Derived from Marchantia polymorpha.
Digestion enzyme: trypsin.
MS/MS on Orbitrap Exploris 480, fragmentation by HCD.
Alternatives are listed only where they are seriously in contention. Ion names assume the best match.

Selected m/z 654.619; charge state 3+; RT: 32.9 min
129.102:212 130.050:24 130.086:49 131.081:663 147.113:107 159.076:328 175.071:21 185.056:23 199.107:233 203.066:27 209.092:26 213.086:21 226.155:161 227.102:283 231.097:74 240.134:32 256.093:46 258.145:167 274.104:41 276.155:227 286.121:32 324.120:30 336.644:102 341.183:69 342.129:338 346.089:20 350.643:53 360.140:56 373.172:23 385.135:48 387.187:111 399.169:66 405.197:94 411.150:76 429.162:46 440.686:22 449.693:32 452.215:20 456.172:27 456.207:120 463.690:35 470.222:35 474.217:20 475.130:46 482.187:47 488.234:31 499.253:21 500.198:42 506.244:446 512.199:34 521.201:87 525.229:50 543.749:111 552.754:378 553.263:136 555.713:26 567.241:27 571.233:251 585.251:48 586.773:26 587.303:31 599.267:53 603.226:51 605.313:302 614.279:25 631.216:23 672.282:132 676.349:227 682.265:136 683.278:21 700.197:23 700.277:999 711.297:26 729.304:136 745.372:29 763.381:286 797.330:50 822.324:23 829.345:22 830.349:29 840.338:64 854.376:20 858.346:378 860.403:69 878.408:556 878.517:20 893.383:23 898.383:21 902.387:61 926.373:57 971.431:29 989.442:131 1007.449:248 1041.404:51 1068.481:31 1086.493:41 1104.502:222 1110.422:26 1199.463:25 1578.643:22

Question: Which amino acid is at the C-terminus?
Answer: Lysine (K).

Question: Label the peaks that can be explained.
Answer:
y1	147.113
y2	276.155
y3	405.197
y4	506.244
y5	605.313
y6	676.349
y7	763.381
y8	878.408
y9	1007.449
y10	1104.502
y10^2+	552.754
y16^2+	902.387
b2	159.076
b5	499.253
b6	614.279
b7	729.304
b8	858.346
b11	1199.463
y1-H2O	129.102
y1-NH3	130.086
y2-H2O	258.145
y3-H2O	387.187
y4-H2O	488.234
y5-H2O	587.303
y7-H2O	745.372
y8-H2O	860.403
y9-H2O	989.442
y10-H2O	1086.493
y10-H2O^2+	543.749
y16-H2O^2+	893.383
b7-H2O	711.297
b8-H2O	840.338
a2	131.081
a8	830.349
internal-DS-CO	175.071
internal-DS-H2O	185.056
internal-EP-CO	199.107
internal-DS	203.066
internal-EP-H2O	209.092
internal-TE-H2O	213.086
internal-PK	226.155
internal-EP	227.102
internal-TE	231.097
internal-DSA-H2O	256.093
internal-DSA	274.104
internal-DEP-H2O	324.120
internal-PKD	341.183
internal-DEP	342.129
internal-DDD	346.089
internal-TEE	360.140
internal-DSAV	373.172
internal-PEDS	429.162
internal-PKDD	456.207
internal-DDDE	475.130
internal-PEDSA	500.198
internal-PKDDD	571.233
internal-PEDSAV	599.267
internal-PKDDDE	700.277

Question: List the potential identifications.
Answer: SAPKDDDEPEDSAVTEEK [99%]

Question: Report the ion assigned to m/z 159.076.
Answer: The peak at m/z 159.076 is the ion b2, which here means the first 2 residues (SA), charge 1+.

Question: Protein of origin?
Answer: 3'-phosphate/5'-hydroxy nucleic acid ligase (AXG93_93s1330, A0A176WT43), residues 661 to 678.

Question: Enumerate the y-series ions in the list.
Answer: y1, y2, y3, y4, y5, y6, y7, y8, y9, y10 and y16.

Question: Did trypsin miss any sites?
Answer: Missed cleavage count: 1; located after K4.